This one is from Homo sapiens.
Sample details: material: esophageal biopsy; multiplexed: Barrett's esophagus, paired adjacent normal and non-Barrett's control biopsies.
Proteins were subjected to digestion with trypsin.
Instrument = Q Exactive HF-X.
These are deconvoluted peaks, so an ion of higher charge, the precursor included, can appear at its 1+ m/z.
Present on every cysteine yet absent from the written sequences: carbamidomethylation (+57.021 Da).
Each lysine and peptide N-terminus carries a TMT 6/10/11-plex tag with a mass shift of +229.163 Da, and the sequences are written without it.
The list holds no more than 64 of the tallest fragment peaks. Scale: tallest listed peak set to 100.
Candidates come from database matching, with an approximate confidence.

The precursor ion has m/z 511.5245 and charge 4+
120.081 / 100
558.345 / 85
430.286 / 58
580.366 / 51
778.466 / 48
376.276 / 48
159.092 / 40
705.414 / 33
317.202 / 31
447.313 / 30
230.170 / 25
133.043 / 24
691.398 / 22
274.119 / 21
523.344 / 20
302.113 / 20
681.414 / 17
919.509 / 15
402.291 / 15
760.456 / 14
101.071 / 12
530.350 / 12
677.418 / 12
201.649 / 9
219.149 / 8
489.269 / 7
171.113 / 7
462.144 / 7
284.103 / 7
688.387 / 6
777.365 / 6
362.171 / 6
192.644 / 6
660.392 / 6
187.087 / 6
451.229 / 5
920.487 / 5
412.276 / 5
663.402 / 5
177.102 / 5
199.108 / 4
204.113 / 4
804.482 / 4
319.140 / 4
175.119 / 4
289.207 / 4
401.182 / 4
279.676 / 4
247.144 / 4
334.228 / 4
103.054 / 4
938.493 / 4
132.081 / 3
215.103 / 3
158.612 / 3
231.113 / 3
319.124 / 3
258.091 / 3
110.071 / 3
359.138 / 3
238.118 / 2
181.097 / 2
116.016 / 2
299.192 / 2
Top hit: SIQFVDWCPTGFK (confident)
Mods: only the fixed ones; Molecular formula: C90[13C]8H145N19[15N]2O24S; Intensity explained: 83%; Precursor neutral mass: 2042.069 Da; Order not shown by the fragments: none
Labelled peaks:
120.081 / 100 immonium F
558.345 / 85 b3
430.286 / 58 b2
580.366 / 51 y3
778.466 / 48 y5
376.276 / 48 y1
159.092 / 40 immonium W
705.414 / 33 b4
317.202 / 31 b1
447.313 / 30 unassigned
230.170 / 25 whole tag
133.043 / 24 immonium C(cam)
691.398 / 22 unassigned
274.119 / 21 internal-DW-28
523.344 / 20 y2
302.113 / 20 internal-DW
681.414 / 17 y4
919.509 / 15 b6
402.291 / 15 a2
760.456 / 14 y5-18
101.071 / 12 immonium Q
530.350 / 12 a3
677.418 / 12 a4
201.649 / 9 unassigned
219.149 / 8 internal-FV-28
489.269 / 7 unassigned
171.113 / 7 internal-PT-28
462.144 / 7 internal-DWC
284.103 / 7 unassigned
688.387 / 6 b4-17
777.365 / 6 unassigned
362.171 / 6 internal-FVD
192.644 / 6 unassigned
660.392 / 6 unassigned
187.087 / 6 unassigned
451.229 / 5 unassigned
920.487 / 5 y6-18
412.276 / 5 b2-18
663.402 / 5 y4-18
177.102 / 5 unassigned
199.108 / 4 internal-PT
204.113 / 4 unassigned
804.482 / 4 b5
319.140 / 4 unassigned
175.119 / 4 unassigned
289.207 / 4 a1
401.182 / 4 internal-VDW
279.676 / 4 unassigned
247.144 / 4 internal-FV
334.228 / 4 unassigned
103.054 / 4 unassigned
938.493 / 4 y6
132.081 / 3 unassigned
215.103 / 3 internal-VD
158.612 / 3 unassigned
231.113 / 3 unassigned
319.124 / 3 unassigned
258.091 / 3 internal-CP
110.071 / 3 unassigned
359.138 / 3 internal-CPT
238.118 / 2 unassigned
181.097 / 2 internal-PT-18
116.016 / 2 unassigned
299.192 / 2 unassigned